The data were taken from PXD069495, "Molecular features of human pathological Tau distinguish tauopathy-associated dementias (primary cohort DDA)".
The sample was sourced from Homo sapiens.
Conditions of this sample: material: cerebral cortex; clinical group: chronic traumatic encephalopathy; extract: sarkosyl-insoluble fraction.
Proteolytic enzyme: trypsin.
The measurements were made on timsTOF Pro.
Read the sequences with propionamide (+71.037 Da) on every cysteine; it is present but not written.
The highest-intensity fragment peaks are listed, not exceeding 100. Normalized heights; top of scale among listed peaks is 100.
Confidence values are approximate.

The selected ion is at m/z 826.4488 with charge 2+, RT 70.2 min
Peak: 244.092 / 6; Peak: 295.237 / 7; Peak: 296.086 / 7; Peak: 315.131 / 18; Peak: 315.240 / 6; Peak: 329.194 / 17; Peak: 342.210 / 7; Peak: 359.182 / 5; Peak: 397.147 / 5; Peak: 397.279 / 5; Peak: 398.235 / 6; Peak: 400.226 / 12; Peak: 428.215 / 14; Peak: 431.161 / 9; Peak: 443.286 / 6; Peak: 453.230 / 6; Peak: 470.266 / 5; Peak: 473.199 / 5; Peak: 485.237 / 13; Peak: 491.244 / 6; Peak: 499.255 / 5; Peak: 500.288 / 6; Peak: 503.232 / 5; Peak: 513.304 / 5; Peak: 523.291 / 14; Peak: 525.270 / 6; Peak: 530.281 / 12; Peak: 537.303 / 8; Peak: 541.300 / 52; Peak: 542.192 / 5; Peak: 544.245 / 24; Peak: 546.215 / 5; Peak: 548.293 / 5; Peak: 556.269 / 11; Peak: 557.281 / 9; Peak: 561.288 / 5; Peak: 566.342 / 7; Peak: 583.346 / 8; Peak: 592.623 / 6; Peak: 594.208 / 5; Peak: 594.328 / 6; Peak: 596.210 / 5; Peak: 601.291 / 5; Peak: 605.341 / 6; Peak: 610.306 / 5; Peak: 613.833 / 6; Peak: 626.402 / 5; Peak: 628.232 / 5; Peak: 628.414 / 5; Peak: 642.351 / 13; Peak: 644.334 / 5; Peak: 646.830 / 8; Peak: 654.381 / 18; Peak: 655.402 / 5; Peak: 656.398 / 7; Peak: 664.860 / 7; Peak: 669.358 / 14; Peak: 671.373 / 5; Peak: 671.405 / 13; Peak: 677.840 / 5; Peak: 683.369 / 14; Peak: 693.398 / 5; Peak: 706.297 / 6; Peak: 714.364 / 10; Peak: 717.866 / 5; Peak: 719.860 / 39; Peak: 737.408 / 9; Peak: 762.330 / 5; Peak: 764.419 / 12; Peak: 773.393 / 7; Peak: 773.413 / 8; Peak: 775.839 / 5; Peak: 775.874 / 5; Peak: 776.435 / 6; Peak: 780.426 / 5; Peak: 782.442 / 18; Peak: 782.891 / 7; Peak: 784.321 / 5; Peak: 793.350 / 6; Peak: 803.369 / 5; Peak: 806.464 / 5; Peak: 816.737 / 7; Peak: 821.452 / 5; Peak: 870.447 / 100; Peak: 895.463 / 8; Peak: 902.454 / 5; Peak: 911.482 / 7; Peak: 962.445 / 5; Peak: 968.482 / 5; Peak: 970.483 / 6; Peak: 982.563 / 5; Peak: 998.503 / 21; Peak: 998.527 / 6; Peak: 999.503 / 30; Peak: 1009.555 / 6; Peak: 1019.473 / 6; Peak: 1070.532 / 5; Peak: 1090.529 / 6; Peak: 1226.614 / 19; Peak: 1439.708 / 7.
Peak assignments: y3 329.194, y4 400.226, y6 642.351, y7 773.393, y8 870.447, y9 998.503, y11 1226.614, y12(2+) 677.840, b5 541.300, b6 654.381, b7 782.442, y9-NH3(2+) 491.244, b5-H2O 523.291, b7-H2O 764.419, a5 513.304, int AQD 315.131, int IAQD 428.215, int QDLQ 485.237
Putative peptide: LIAQDLQPMLEAPGR (99%)
Error: +4.1 ppm
Backbone bonds with an ion: 9 of 14
Taxon: Homo sapiens